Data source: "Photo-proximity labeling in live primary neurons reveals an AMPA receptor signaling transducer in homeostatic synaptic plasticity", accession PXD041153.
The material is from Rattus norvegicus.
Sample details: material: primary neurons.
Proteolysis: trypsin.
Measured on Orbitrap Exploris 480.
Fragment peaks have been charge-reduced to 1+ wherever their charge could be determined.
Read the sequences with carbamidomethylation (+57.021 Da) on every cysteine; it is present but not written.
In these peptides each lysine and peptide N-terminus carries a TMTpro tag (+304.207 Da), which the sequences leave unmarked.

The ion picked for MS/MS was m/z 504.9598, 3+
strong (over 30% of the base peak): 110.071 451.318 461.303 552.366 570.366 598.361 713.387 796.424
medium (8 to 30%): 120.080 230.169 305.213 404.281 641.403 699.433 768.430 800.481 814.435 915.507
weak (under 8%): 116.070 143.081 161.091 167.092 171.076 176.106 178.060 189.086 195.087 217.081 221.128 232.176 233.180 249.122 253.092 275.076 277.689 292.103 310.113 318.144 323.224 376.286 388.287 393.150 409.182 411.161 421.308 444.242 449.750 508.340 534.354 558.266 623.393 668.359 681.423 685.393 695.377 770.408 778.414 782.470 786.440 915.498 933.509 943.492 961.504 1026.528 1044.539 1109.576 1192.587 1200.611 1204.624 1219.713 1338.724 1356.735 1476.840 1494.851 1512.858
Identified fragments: 713.39 -> b4; 110.07 -> imm. H; 461.30 -> b2; 552.37 -> y2; 598.36 -> b3; 570.37 -> a3; 451.32 -> y1; 796.42 -> b5-H2O; 814.44 -> b5; 699.43 -> y3; 120.08 -> imm. F; 404.28 -> b1; 800.48 -> y4; 305.21 -> tag ion; 915.51 -> y5; 195.09 -> internal-GH; 253.09 -> internal-HD; 695.38 -> b4-H2O; 786.44 -> a5; 310.11 -> internal-GHD; 376.29 -> a1; 167.09 -> internal-GH-CO; 221.13 -> internal-TF-CO; 685.39 -> a4; 933.51 -> a6; 189.09 -> internal-DT-CO; 1044.54 -> b7-H2O; 961.50 -> b6; 217.08 -> internal-DT; 534.35 -> y2-H2O; 681.42 -> y3-H2O; 782.47 -> y4-H2O; 249.12 -> internal-TF; 411.16 -> internal-GHDT; 943.49 -> b6-H2O; 1512.86 -> precursor
Candidate: VGHDTFTK
Estimated confidence: 99%
Other candidates: none found
Molecular formula: C56[13C]14H111N13[15N]4O19
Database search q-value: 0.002
From protein: Streptavidin (P22629)
Organism: Streptomyces avidinii
Peptide ends: one end was not made by the enzyme
Stretches of unproven order: none